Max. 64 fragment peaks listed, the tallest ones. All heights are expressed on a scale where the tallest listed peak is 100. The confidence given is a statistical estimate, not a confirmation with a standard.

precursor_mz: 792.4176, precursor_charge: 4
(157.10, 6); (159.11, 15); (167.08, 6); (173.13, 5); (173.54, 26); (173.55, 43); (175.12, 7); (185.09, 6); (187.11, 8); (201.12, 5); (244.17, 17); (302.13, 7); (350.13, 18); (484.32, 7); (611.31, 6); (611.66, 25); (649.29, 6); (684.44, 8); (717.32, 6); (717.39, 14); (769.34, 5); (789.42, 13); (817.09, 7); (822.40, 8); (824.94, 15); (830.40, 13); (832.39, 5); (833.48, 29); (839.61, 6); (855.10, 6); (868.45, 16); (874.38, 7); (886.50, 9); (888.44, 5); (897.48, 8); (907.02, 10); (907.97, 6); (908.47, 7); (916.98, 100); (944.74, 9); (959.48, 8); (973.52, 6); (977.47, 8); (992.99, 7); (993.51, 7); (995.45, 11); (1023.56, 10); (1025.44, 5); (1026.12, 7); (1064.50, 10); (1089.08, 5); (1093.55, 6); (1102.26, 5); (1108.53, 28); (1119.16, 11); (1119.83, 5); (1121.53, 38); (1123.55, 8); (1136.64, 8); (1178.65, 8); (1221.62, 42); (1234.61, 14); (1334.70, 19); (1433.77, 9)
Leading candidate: KDLDSLC[Carbamidomethyl]YLLIPSAGSPEALHSDLSPVLR
Conf.: 99%
Elemental formula: C140H228N36O45S
Precursor error: +1.0 ppm
Matched intensity: 49%
Backbone bonds with an ion: 15 of 28
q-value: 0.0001
Protein match: E3 ubiquitin-protein ligase RNF213 (Rnf213, E9Q555)
Position in protein: 612-640
Order taken from the database: K1-C7, G15-S16, P17-A19, S22-D23, L24-S25, P26-L28
Marked peaks: 916.98: y18++ | 1221.62: b10+ | 1108.53: b9+ | 611.66: y18+++ | 1334.70: b11+ | 868.45: y17++ | 824.94: y16++ | 717.39: y13++ | 789.42: y15++ | 995.45: b8+ | 1023.56: y9+ | 1433.77: y13+ | 886.50: y8+ | 1136.64: y10+ | 684.44: y6+ | 175.12: y1+ | 908.47: y18-NH3++ | 484.32: y4+ | 973.52: y19++ | 185.09: internal PS | 611.31: b10++ | 907.97: y18-H2O++ | 157.10: internal PS-CO | 167.08: internal PS-H2O | 832.39: b7+ | 201.12: internal SL | 173.13: internal SL-CO

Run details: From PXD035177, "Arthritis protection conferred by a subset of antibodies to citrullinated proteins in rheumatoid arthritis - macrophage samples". The biological material was derived from Mus musculus. Sample conditions: material: macrophage protein extract; treatment: LPS stimulation overnight; dose: 500 ng/ml LPS; extract: immunoprecipitation with biotinylated monoclonal antibody. Digestion: trypsin. Run on Orbitrap Fusion Lumos, fragmented with HCD.